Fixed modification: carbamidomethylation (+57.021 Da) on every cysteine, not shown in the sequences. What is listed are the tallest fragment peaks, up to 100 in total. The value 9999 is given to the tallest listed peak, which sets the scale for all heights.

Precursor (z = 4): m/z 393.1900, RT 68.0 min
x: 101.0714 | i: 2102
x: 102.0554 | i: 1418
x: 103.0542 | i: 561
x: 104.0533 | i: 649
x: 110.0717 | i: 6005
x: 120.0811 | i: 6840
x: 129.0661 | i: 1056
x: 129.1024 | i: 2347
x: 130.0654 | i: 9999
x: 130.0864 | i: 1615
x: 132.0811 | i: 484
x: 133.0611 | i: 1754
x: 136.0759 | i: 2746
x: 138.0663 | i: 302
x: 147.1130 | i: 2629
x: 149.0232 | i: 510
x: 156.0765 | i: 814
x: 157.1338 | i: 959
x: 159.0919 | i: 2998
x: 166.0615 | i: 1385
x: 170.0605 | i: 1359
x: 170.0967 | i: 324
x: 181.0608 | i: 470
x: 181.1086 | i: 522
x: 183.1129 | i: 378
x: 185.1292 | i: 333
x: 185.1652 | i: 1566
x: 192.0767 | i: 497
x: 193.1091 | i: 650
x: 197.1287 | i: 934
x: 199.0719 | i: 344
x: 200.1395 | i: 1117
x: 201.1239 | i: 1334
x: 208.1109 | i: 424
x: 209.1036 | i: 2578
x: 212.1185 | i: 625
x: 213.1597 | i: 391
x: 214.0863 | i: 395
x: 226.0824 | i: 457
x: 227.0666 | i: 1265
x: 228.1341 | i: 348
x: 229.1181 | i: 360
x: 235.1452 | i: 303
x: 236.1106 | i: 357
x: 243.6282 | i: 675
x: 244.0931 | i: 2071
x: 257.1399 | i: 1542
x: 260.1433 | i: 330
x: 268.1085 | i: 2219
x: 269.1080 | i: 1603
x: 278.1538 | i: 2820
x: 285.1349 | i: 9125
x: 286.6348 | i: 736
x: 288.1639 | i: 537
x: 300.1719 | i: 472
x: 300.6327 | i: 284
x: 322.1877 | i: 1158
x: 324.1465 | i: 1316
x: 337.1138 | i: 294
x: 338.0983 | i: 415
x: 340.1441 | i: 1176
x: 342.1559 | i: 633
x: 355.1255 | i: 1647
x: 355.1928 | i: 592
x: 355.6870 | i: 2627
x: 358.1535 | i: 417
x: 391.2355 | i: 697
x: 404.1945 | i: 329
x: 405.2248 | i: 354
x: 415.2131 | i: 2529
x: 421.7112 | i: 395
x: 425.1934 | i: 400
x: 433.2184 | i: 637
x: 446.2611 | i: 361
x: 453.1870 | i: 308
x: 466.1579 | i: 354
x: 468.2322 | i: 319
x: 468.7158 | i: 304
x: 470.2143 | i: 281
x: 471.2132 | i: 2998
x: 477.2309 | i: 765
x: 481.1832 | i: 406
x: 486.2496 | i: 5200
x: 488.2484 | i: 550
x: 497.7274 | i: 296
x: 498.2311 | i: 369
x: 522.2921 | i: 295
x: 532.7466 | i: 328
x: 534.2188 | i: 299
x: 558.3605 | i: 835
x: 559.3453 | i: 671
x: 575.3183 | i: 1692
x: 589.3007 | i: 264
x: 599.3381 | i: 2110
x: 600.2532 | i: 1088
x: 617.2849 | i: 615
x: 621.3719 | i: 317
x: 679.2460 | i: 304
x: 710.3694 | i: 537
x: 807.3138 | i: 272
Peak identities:
285.1349: b2
120.0811: Imm-F
110.0717: Imm-H
486.2496: y4
159.0919: Imm-W
471.2132: b3
278.1538: y2
147.1130: y1
355.6870: y6-NH3++
209.1036: internal-AH
415.2131: y3
129.1024: y1-H2O
599.3381: y5
101.0714: Imm-Q
244.0931: internal-QD
130.0864: y1-NH3
269.1080: internal-HM
257.1399: a2
102.0554: Imm-E
324.1465: internal-HW
340.1441: internal-AHM
322.1877: internal-IAH
600.2532: b4
157.1338: internal-IA-CO
477.2309: y8-NH3++
243.6282: y4++
104.0533: Imm-M
710.3694: y6-NH3
181.1086: internal-AH-CO
300.1719: y5++
208.1109: y3++
421.7112: y7++
236.1106: b3++
185.1292: internal-IA
260.1433: y2-H2O
453.1870: internal-HWE
300.6327: b4++
Best candidate: FHWEQDQIAHMK
Assignment confidence: 99%
Modifications: none | Calculated mass: 1568.7194 Da | Precursor mass error: +7.3 ppm | Cleavages seen: 9 of 11 | From protein: ATP-binding cassette sub-family F member 2 (ABCF2, Q9UG63) | Protein's organism: Homo sapiens

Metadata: Organism: Homo sapiens. Recorded for this sample: strain: MCF7; material: cell line. Peptides were produced with trypsin as the protease. These are HCD spectra.